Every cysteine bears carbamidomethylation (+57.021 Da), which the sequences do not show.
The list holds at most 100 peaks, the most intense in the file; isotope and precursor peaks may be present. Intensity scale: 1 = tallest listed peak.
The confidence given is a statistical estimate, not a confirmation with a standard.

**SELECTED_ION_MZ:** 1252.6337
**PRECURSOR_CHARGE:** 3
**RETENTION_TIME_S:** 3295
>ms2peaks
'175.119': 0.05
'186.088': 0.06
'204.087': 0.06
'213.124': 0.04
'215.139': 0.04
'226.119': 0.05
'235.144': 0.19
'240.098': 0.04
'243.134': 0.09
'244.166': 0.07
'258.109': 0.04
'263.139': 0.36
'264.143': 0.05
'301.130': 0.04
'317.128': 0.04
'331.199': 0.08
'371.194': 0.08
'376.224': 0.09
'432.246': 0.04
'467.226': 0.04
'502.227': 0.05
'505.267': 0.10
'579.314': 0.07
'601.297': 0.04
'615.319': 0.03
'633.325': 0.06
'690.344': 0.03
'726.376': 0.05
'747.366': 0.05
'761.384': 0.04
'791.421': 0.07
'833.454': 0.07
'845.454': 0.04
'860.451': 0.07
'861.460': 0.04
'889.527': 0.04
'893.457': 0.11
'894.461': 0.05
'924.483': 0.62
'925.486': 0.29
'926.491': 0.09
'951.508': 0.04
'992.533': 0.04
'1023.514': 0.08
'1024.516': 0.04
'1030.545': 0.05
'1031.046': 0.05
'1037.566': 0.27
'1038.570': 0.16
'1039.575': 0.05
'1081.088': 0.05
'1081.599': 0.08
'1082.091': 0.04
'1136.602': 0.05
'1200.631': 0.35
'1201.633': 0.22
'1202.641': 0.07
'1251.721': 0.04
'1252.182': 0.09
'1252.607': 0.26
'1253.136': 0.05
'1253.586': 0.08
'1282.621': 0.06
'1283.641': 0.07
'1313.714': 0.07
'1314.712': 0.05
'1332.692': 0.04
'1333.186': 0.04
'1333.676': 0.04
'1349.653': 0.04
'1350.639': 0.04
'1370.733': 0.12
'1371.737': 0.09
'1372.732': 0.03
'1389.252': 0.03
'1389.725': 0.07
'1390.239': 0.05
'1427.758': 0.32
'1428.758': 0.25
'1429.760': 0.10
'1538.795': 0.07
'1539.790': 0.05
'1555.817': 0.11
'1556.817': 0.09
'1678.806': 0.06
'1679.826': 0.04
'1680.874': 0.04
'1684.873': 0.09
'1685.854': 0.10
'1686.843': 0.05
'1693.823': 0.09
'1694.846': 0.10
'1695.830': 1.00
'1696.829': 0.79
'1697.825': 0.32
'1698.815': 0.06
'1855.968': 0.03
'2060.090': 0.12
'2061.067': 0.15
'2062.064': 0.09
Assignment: no peptide assigned

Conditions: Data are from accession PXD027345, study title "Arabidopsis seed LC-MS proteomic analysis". Sample origin: Arabidopsis thaliana. Conditions of this sample: strain: Columbia-0; material: germinating seeds; genotype: wild type; extract: total protein, chloroform/methanol precipitation, tryptic digest. Proteins were subjected to digestion with trypsin. Data were collected with HCD fragmentation on Q Exactive HF.